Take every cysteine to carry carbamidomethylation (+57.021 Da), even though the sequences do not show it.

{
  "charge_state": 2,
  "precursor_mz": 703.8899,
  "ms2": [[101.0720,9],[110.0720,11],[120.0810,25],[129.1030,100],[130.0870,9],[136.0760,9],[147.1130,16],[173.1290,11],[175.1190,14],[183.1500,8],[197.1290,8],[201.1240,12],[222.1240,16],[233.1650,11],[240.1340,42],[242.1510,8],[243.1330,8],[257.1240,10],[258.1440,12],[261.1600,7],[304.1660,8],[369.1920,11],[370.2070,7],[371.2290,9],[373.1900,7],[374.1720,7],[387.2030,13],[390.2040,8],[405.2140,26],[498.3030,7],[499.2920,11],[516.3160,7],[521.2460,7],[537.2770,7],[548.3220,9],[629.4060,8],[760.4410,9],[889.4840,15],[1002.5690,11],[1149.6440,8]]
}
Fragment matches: 147.11 = y1+ +K, 516.32 = y4+ +QQI, 629.41 = y5+ +I, 760.44 = y6+ +M, 889.48 = y7+ +E, 1002.57 = y8+ +I, 1149.64 = y9+ +F, 258.14 = b2+ +EK, 405.21 = b3+ +F, 129.10 = y1-H2O+, 130.09 = y1-NH3+, 371.23 = y3-NH3+, 498.30 = y4-H2O+, 499.29 = y4-NH3+, 240.13 = b2-H2O+, 387.20 = b3-H2O+, 233.17 = internal FI-CO, 242.15 = internal IQ, 243.13 = internal IE, 257.12 = internal QQ, 261.16 = internal FI, 370.21 = internal IQQ, 373.19 = internal MIQ, 390.20 = internal FIE, 521.25 = internal FIEM, 101.07 = immonium Q, 120.08 = immonium F
Interpretation: EKFIEMIQQIK
Certainty: 0.99
Theoretical neutral mass: 1405.7639 Da
Share of listed intensity explained: 76%
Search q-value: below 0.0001
Taxon: Neurospora crassa
Stretches of unproven order: E1-K2, Q8-I10

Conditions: The sample was obtained from Neurospora crassa. Experimental condition: strain: FGSC 2489; genotype: wild type; medium: Vogel's salts, pre-grown on 2% sucrose; treatment: D-galacturonic acid + L-rhamnose; dose: 1 mM each; time: 2 minute. Peptides were produced with trypsin as the protease. Spectra from Q Exactive.